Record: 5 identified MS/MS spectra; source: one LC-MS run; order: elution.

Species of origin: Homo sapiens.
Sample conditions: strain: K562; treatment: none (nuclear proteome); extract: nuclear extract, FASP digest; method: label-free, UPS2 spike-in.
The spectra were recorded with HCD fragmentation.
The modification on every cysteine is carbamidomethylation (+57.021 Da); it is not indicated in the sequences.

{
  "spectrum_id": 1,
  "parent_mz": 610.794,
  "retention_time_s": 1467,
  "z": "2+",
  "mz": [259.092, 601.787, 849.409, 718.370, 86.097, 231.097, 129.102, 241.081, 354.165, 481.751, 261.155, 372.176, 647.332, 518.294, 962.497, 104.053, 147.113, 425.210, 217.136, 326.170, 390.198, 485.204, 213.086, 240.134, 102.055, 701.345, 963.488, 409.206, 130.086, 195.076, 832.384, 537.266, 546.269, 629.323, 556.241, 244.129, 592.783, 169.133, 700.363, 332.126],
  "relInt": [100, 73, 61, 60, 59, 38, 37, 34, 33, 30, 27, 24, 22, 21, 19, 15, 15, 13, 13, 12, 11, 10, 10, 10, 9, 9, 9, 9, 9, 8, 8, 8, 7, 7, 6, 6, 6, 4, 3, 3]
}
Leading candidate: EEIMAEKENK
P(correct): 0.99
Backbone bonds with an ion: 9 of 9
Stretches of unproven order: none
Matched peaks:
* 86.097 = Imm-L/I
* 102.055 = a1
* 104.053 = Imm-M
* 129.102 = y1-H2O
* 130.086 = y1-NH3
* 147.113 = y1
* 231.097 = a2
* 241.081 = b2-H2O
* 244.129 = y2-NH3
* 259.092 = b2
* 261.155 = y2
* 332.126 = int MAE
* 354.165 = b3-H2O
* 372.176 = b3
* 390.198 = y3
* 425.210 = y7^2
* 481.751 = y8^2
* 485.204 = b4-H2O
* 518.294 = y4
* 537.266 = y9-H2O^2
* 546.269 = y9^2
* 556.241 = b5-H2O
* 601.787 = precursor-H2O^2
* 629.323 = y5-H2O
* 647.332 = y5
* 700.363 = y6-H2O
* 701.345 = y6-NH3
* 718.370 = y6
* 832.384 = y7-NH3
* 849.409 = y7
* 962.497 = y8

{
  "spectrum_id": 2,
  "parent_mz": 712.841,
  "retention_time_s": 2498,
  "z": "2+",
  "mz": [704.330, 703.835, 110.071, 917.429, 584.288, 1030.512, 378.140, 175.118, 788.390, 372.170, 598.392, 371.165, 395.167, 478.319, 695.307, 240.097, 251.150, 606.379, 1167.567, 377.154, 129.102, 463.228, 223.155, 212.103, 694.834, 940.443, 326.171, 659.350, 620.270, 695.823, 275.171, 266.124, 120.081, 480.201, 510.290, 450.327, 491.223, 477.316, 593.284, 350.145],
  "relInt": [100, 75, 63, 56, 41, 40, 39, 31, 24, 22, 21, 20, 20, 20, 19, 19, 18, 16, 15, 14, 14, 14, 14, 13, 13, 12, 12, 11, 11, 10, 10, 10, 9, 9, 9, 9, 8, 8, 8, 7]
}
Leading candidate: QEHIEEQNLER
P(correct): 0.99
Backbone bonds with an ion: 6 of 10
Stretches of unproven order: Q1-E2, Q7-E10
Matched peaks:
* 110.071 = Imm-H
* 175.118 = y1
* 223.155 = int HI-CO
* 240.097 = b2-H2O
* 251.150 = int HI
* 377.154 = b3-H2O
* 378.140 = b3-NH3
* 395.167 = b3
* 491.223 = b4-NH3
* 584.288 = y9^2
* 620.270 = b5-NH3
* 659.350 = y5
* 703.835 = precursor-H2O^2
* 704.330 = precursor-NH3^2
* 788.390 = y6
* 917.429 = y7
* 1030.512 = y8
* 1167.567 = y9

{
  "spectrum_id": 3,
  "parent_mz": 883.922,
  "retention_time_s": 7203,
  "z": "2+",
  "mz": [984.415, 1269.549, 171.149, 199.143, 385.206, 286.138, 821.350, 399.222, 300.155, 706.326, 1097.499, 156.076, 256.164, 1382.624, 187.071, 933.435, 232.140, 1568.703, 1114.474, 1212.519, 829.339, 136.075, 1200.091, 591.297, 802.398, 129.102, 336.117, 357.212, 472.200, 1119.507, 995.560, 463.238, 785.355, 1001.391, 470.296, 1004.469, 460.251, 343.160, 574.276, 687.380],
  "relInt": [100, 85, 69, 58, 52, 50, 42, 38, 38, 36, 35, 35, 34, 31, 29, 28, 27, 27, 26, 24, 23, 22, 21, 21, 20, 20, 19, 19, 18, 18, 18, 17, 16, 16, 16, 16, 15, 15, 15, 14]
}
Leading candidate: VVGELGDIYDDQGHIH
P(correct): 0.99
Backbone bonds with an ion: 12 of 15
Stretches of unproven order: G13-I15
Matched peaks:
* 136.075 = Imm-Y
* 156.076 = y1
* 171.149 = a2
* 187.071 = int GE
* 199.143 = b2
* 256.164 = b3
* 286.138 = int VGE
* 300.155 = int GEL
* 357.212 = a4
* 385.206 = b4
* 399.222 = int VGEL
* 463.238 = y4
* 574.276 = y5-NH3
* 591.297 = y5
* 706.326 = y6
* 821.350 = y7
* 984.415 = y8
* 1097.499 = y9
* 1212.519 = y10
* 1269.549 = y11
* 1382.624 = y12
* 1568.703 = y14

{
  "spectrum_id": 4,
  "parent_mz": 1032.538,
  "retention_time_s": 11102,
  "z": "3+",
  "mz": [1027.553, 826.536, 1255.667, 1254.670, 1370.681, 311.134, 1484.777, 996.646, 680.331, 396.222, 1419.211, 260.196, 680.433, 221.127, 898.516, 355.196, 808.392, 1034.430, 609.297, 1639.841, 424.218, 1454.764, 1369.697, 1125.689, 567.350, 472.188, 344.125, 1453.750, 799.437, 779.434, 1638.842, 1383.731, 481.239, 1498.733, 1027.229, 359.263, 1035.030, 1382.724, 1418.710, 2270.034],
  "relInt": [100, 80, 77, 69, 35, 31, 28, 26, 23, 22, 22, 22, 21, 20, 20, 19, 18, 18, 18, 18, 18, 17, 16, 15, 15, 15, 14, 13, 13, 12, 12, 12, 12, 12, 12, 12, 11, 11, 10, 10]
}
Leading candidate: TFPRPVTVEPMDQLDDEEGLPEKLVIK
P(correct): 0.90
Backbone bonds with an ion: 12 of 26
Stretches of unproven order: T1-T7, P10-M11, D15-E17, G19-L20, P21-L24, I26-K27
Matched peaks:
* 221.127 = a2
* 260.196 = y2
* 344.125 = int PMD
* 355.196 = int PEK
* 359.263 = y3
* 472.188 = int PMDQ
* 567.350 = int PEKLV
* 680.433 = int PEKLVI
* 799.437 = b7
* 826.536 = y7
* 898.516 = b8
* 996.646 = y9
* 1027.553 = b9
* 1035.030 = y18^2
* 1125.689 = y10
* 1255.667 = b11
* 1370.681 = b12
* 1418.710 = b25^2
* 1419.211 = b25^2 M+1
* 1484.777 = y13
* 1498.733 = b13
* 2270.034 = b20

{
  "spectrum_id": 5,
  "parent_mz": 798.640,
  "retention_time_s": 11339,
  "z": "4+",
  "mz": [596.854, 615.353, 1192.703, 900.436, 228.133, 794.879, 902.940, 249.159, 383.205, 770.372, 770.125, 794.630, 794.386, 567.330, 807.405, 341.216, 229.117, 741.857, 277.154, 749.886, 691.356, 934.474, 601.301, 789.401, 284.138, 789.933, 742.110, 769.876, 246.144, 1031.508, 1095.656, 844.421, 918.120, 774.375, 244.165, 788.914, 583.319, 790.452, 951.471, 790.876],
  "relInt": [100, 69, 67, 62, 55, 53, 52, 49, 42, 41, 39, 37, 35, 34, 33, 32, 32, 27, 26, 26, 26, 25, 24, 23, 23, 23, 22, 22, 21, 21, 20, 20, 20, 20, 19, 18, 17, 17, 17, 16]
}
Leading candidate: NPQTHLKDPDM(+15.99)VWDFWSLRPESLHQV
P(correct): 0.90
Backbone bonds with an ion: 11 of 25
Stretches of unproven order: P2-Q3, T4-L6, K7-D8, D10-V12, F15-E21, S22-L23, Q25-V26
Matched peaks:
* 228.133 = y2-H2O
* 229.117 = y2-NH3
* 246.144 = y2
* 383.205 = y3
* 583.319 = y5
* 691.356 = b6
* 749.886 = y12^2
* 770.125 = y25^4
* 770.372 = y25^4 M+1
* 794.386 = precursor-NH3^4
* 794.630 = precursor-NH3^4 M+1
* 794.879 = precursor-NH3^4 M+2
* 807.405 = y13^2
* 900.436 = y14^2
* 934.474 = b8
* 951.471 = y23^3
* 1031.508 = b9